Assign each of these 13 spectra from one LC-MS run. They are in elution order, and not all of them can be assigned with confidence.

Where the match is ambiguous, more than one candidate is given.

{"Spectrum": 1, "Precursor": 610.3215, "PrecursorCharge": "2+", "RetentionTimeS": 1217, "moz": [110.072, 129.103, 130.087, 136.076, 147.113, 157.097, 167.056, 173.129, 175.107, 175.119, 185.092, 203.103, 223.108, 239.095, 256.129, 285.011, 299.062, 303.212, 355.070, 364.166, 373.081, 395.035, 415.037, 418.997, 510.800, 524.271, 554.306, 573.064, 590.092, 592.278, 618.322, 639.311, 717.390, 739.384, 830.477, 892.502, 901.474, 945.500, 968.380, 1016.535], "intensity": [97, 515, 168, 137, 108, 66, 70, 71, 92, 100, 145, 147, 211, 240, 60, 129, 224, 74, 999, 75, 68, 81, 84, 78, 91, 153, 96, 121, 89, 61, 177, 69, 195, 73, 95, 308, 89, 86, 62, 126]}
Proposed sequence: TTADLVEADRK isolated at M+1
Reliability: 99%
Elemental formula: C50H87N15O20
Marked peaks: 129.103 is y1-H2O; 130.087 is y1-NH3; 147.113 is y1; 175.107 is a2; 185.092 is b2-H2O; 203.103 is b2; 256.129 is b3-H2O; 303.212 is y2; 618.322 is y5; 717.390 is y6; 830.477 is y7; 945.500 is y8; 1016.535 is y9

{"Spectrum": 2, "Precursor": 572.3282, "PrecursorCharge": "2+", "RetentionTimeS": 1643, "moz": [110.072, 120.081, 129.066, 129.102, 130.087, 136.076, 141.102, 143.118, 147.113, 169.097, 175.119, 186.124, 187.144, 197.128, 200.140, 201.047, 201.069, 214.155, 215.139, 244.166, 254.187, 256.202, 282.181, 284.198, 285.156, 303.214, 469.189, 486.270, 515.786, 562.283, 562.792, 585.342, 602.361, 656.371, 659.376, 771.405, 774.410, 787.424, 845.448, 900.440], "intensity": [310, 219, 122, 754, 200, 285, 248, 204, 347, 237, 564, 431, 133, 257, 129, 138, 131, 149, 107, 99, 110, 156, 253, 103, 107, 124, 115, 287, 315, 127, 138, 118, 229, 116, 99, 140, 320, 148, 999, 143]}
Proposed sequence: LK(cam)AGDNIISR
Reliability: 20%
Runners-up: (cam)-LKAGDNIISR, probability 20%
The peaks do not settle the modification site.
Marked peaks under the best match: 175.119 is y1; 282.181 is b2-NH3; 515.786 is y9++; 602.361 is y5; 774.410 is y7; 845.448 is y8

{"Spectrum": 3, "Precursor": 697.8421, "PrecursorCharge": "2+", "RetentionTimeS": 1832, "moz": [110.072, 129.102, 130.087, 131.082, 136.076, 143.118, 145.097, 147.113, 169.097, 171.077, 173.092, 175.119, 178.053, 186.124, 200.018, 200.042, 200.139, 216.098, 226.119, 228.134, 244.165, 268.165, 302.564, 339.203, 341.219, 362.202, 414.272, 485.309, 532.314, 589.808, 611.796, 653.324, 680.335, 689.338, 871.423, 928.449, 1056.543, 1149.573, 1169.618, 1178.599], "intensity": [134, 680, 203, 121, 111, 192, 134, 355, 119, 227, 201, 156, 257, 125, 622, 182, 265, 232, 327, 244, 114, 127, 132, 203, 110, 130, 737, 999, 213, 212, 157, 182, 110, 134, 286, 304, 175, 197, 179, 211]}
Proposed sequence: (cam)-TSSSNDTIGLAGSK
Reliability: 35%
Marked peaks: 129.102 is y1-H2O; 130.087 is y1-NH3; 131.082 is a1; 147.113 is y1; 362.202 is y4; 532.314 is y6; 689.338 is p-NH3++; 1149.573 is y12

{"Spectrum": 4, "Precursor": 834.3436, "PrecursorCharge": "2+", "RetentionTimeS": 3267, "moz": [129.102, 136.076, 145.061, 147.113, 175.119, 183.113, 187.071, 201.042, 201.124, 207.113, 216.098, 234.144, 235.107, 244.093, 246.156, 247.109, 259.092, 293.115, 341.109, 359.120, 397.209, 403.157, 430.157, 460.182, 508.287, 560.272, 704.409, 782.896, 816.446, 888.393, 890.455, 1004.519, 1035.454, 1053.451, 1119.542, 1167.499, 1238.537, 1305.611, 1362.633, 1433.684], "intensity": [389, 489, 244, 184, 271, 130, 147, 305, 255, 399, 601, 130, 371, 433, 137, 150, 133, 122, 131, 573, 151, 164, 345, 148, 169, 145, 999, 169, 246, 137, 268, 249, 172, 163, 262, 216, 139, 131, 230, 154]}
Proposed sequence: (cam)-DADAANYSQDYYSK
Reliability: 35%
Runners-up: D(cam)ADAANYSQDYYSK, probability 25%; DAD(cam)AANYSQDYYSK, probability 10%
The peaks do not settle the modification site.
Marked peaks under the best match: 129.102 is y1-H2O; 136.076 is immonium Y; 145.061 is a1; 147.113 is y1; 187.071 is internal AD; 216.098 is a2; 234.144 is y2; 244.093 is b2; 341.109 is b3-H2O; 359.120 is b3; 397.209 is y3; 430.157 is b4; 560.272 is y4; 1053.451 is y8; 1167.499 is y9; 1238.537 is y10

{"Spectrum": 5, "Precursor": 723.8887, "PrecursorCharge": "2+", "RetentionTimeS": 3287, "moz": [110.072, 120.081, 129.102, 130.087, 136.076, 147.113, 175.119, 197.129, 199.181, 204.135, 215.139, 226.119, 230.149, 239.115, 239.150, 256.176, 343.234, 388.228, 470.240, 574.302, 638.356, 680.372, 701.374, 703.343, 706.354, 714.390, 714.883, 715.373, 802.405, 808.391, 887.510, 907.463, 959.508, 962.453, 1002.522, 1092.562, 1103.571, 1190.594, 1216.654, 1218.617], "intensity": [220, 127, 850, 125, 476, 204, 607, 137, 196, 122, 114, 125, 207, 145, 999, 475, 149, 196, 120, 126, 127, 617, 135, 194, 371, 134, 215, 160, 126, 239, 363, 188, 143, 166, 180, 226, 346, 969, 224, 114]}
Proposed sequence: VRPWVAYSPTNR isolated at M+1
Reliability: 99%
Elemental formula: C66H100N20O17
Marked peaks: 136.076 is immonium Y; 175.119 is y1; 239.150 is b2-NH3; 256.176 is b2; 470.240 is y4-NH3; 808.391 is y7; 907.463 is y8; 959.508 is b8; 1190.594 is y10

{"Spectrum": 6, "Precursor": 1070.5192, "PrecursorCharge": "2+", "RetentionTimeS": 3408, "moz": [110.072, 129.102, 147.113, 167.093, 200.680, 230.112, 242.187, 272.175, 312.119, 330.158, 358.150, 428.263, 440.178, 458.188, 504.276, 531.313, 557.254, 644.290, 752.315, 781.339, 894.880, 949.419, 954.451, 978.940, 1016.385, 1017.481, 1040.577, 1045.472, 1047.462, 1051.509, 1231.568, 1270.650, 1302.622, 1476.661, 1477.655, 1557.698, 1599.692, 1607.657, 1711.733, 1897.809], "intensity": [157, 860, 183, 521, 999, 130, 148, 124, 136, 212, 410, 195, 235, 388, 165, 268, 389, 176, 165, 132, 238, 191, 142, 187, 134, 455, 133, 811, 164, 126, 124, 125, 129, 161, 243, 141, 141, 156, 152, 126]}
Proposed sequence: IKWLEDNQDTEAEEYKK isolated at M+1
Reliability: 60%
Marked peaks: 129.102 is y1-H2O; 147.113 is y1; 242.187 is b2; 428.263 is b3; 949.419 is y15++; 1711.733 is y14; 1897.809 is y15

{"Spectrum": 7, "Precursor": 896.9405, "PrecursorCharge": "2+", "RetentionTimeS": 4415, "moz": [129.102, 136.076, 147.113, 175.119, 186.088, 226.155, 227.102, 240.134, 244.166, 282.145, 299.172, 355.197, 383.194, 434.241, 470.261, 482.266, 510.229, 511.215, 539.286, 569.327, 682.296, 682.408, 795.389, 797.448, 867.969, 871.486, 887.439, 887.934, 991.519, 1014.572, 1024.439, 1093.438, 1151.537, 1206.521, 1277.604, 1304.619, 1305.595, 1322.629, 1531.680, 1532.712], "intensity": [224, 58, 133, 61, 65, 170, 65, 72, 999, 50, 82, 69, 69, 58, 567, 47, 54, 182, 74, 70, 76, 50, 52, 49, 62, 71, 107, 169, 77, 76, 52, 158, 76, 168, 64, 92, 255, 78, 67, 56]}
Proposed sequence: QGINDLC(cam)GHDLVPEPK isolated at M+1
Reliability: 99%
Elemental formula: C76H122N22O26S
Marked peaks: 129.102 is y1-H2O; 147.113 is y1; 186.088 is b2; 226.155 is y2-H2O; 227.102 is internal PE; 244.166 is y2; 282.145 is b3-NH3; 299.172 is b3; 355.197 is y3-H2O; 470.261 is y4; 510.229 is b5-H2O; 511.215 is b5-NH3; 569.327 is y5; 682.408 is y6; 795.389 is y14-NH3++; 797.448 is y7; 887.439 is p-H2O++; 887.934 is p-NH3++; 991.519 is y9; 1093.438 is b10-NH3; 1151.537 is y10; 1206.521 is b11-NH3; 1304.619 is b12-H2O; 1305.595 is b12-NH3; 1322.629 is b12; 1531.680 is b14-NH3

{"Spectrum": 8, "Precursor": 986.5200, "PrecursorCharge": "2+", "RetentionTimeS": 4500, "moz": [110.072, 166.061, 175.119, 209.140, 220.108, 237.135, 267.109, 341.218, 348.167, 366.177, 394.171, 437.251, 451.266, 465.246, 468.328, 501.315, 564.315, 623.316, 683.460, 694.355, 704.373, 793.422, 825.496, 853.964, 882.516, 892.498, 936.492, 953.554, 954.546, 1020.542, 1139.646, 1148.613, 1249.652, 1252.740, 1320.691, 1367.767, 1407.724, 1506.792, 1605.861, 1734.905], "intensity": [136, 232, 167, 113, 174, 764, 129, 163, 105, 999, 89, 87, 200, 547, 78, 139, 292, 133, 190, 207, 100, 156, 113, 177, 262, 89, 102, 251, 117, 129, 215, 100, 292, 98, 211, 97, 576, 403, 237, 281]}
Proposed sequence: VHEVVSATQQVVAGDIYR isolated at M+1
Reliability: 99%
Elemental formula: C86H139N25O28
Marked peaks: 110.072 is immonium H; 175.119 is y1; 209.140 is a2; 237.135 is b2; 267.109 is internal HE; 348.167 is b3-H2O; 366.177 is b3; 437.251 is a4; 451.266 is y3; 465.246 is b4; 564.315 is b5; 623.316 is y5; 694.355 is y6; 704.373 is y13++; 793.422 is y7; 892.498 is y8; 936.492 is y17++; 1020.542 is y9; 1148.613 is y10; 1249.652 is y11; 1320.691 is y12; 1407.724 is y13; 1506.792 is y14; 1605.861 is y15; 1734.905 is y16

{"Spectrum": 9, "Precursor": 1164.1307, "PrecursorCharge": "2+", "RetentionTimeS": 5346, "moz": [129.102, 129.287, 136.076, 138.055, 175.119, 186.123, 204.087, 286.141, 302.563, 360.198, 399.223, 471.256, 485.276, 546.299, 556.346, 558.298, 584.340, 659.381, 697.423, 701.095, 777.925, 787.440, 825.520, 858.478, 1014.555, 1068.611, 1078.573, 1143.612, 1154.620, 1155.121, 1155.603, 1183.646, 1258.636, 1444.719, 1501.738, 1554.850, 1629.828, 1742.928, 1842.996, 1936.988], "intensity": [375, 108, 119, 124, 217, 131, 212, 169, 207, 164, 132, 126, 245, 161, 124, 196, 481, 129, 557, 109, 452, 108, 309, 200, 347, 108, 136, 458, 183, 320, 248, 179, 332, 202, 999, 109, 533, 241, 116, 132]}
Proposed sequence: IGKGEVIKGWDEGVAQLSVGQR isolated at M+1
Reliability: 99%
Elemental formula: C102H168N30O32
Marked peaks: 175.119 is y1; 186.123 is internal GK; 286.141 is internal GEV; 360.198 is y3; 399.223 is internal GEVI; 485.276 is b5; 546.299 is y5; 556.346 is a6; 584.340 is b6; 659.381 is y6; 697.423 is b7; 787.440 is y7; 825.520 is b8; 858.478 is y8; 1068.611 is b10; 1078.573 is y20++; 1143.612 is y11; 1154.620 is p-H2O++; 1155.121 is p-NH3++; 1183.646 is b11; 1258.636 is y12; 1444.719 is y13; 1501.738 is y14; 1629.828 is y15; 1742.928 is y16

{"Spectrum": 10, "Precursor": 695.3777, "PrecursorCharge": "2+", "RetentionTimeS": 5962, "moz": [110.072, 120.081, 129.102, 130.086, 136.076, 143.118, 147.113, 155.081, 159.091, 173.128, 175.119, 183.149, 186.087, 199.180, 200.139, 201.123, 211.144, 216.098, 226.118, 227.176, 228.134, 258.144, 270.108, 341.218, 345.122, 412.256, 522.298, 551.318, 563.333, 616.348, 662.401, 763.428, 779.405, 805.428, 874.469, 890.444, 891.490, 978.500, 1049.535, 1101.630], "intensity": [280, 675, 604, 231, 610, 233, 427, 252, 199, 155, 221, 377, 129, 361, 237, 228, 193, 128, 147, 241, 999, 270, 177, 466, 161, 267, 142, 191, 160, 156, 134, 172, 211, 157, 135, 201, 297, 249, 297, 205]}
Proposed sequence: (carb)-ALIAAQYANANVK
Reliability: 85%
Elemental formula: C61H100N18O19 | Error: -0.3 ppm
Marked peaks: 129.102 is y1-H2O; 130.086 is y1-NH3; 136.076 is immonium Y; 147.113 is y1; 200.139 is a2; 228.134 is b2; 341.218 is b3; 412.256 is b4; 616.348 is y6; 779.405 is y7; 890.444 is y8-NH3; 978.500 is y9; 1049.535 is y10

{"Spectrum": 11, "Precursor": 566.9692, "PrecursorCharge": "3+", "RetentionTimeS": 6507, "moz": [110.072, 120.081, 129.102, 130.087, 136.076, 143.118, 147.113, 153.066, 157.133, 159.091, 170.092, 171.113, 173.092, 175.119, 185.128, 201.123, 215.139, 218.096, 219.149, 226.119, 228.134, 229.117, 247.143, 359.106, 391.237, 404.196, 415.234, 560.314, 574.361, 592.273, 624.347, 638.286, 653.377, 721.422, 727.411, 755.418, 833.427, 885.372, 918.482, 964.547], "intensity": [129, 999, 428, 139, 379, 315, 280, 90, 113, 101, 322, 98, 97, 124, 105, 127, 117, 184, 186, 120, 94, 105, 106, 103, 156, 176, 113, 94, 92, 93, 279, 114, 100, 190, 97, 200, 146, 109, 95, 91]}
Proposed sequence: NMFVELDKFTVNLK isolated at M+1
Reliability: 90%
Elemental formula: C78H124N18O22S
Marked peaks: 120.081 is immonium F; 129.102 is y1-H2O; 130.087 is y1-NH3; 147.113 is y1; 218.096 is a2; 574.361 is y5; 653.377 is y11++; 721.422 is y6; 964.547 is y8

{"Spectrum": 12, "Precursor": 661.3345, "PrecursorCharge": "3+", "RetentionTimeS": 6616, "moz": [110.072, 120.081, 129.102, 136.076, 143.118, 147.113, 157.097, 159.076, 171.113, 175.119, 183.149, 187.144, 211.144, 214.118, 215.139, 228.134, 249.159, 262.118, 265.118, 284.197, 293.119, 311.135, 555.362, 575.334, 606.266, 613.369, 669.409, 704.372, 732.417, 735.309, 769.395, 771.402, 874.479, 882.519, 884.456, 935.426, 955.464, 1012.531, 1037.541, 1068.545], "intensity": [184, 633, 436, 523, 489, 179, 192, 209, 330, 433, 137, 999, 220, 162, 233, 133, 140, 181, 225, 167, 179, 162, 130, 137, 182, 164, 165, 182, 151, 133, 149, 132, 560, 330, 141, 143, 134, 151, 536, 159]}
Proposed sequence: TLNDELEVIE(cam)GFKFDR
Reliability: 35%
Marked peaks: 120.081 is immonium F; 175.119 is y1; 187.144 is a2; 215.139 is b2; 769.395 is y6; 955.464 is y7; 1068.545 is y8

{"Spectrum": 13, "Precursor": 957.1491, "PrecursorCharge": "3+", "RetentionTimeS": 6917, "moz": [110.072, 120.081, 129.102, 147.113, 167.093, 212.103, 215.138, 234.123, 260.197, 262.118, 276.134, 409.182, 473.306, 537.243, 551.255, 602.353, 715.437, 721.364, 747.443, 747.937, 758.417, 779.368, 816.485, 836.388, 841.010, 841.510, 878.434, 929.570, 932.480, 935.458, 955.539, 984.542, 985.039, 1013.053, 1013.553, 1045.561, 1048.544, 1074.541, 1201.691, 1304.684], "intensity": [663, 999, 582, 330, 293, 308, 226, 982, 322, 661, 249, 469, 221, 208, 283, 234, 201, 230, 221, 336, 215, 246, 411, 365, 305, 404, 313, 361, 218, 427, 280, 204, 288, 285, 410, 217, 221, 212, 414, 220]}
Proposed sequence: NFFQIAHGGDFSDKNNFLTLENVLK isolated at M+1
Reliability: 90%
Elemental formula: C131H194N34O39
Marked peaks: 110.072 is immonium H; 120.081 is immonium F; 129.102 is y1-H2O; 147.113 is y1; 215.138 is internal LT; 234.123 is a2; 260.197 is y2; 262.118 is b2; 276.134 is internal FQ; 409.182 is b3; 473.306 is y4; 537.243 is b4; 602.353 is y5; 715.437 is y6; 721.364 is b6; 816.485 is y7; 929.570 is y8; 1074.541 is y19++

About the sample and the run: Organism of origin: Tenebrio molitor. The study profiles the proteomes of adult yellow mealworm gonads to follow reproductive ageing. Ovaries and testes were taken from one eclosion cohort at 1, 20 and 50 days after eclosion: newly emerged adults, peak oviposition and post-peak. Recorded for this sample: material: ovary; time: 1 days post-eclosion. The protease here was trypsin. Which instrument and fragmentation? Q Exactive HF and HCD.